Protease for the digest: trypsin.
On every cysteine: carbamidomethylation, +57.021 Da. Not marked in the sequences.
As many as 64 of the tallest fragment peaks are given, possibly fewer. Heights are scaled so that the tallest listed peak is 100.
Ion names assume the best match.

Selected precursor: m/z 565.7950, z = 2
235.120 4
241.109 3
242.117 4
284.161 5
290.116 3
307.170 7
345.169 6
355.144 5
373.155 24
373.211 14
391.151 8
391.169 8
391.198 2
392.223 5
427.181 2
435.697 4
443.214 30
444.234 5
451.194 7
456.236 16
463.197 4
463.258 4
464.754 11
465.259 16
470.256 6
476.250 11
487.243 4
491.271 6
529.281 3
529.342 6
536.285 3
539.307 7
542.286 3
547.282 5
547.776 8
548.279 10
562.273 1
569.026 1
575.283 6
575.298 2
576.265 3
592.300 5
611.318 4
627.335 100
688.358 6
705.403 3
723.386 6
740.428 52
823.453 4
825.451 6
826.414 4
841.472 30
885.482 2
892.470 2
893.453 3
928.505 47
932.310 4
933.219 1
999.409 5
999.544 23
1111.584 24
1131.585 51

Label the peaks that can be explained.
m/z 443.214: y3
m/z 627.335: y5
m/z 740.428: y6
m/z 841.472: y7
m/z 928.505: y8
m/z 464.754: y8(2+)
m/z 999.544: y9
m/z 290.116: b3
m/z 391.169: b4
m/z 575.283: b6
m/z 688.358: b7
m/z 723.386: y6-NH3
m/z 823.453: y7-H2O
m/z 456.236: y8-NH3(2+)
m/z 491.271: y9-H2O(2+)
m/z 373.155: b4-H2O

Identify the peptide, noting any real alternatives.
MASTIAIHMR
How sure: almost certain, 99%